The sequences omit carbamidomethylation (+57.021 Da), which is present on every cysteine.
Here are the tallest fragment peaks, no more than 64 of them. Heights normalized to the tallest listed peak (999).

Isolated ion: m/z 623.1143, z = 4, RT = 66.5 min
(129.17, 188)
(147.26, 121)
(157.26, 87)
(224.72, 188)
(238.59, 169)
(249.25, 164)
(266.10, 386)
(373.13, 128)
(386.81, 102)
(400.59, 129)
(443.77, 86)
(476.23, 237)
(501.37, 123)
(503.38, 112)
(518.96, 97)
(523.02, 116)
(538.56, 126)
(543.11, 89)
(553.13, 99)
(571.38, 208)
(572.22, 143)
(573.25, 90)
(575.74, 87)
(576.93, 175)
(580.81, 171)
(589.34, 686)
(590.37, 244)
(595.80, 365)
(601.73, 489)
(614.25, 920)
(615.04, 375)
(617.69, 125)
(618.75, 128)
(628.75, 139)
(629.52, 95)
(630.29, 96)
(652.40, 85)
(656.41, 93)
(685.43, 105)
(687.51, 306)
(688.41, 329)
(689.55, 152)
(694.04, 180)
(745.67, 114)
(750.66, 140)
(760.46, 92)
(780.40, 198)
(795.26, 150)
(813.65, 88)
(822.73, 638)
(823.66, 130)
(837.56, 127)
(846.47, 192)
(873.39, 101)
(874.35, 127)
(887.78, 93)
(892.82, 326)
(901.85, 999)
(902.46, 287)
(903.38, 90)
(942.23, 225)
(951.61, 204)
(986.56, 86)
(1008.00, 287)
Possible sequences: {"HQPILVGTGSIEKSELIGELLKK": "99%"}
Formula: C112H193N29O34
Error: +0.6 ppm
Share of listed intensity explained: 38%
Bonds covered: 10 of 22
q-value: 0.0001
From protein: Protein translocase subunit SecA (secA, B7KUB4)
Position in protein: 436-458
Precursor neutral mass: 2488.428 Da
Ions assigned:
b5: 589.34
y15^2: 822.73
b17^3 or y17^3: 601.73
b2: 266.10
b6: 688.41
y6: 687.51
b17^2: 902.46
b5 13C: 590.37
b4: 476.23
b5-H2O: 571.38
b8: 846.47
y12^2: 694.04
b4^2: 238.59
b6 13C: 689.55
y13^2: 750.66
precursor-H2O^4: 618.75
y4: 501.37
y5: 630.29

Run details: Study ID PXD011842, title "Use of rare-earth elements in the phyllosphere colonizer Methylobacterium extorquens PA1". The analysed material came from Methylorubrum extorquens PA1. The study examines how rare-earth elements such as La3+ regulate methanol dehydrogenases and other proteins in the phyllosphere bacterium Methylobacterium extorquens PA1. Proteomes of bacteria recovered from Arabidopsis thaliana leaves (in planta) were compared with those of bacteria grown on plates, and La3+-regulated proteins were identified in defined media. Sample details: strain: PA1; material: bacterial cells; setting: in planta (Arabidopsis thaliana phyllosphere). Protease used: trypsin. Which instrument and fragmentation? Orbitrap Fusion and HCD. MS2 resolution: low (0.5 m/z tolerance).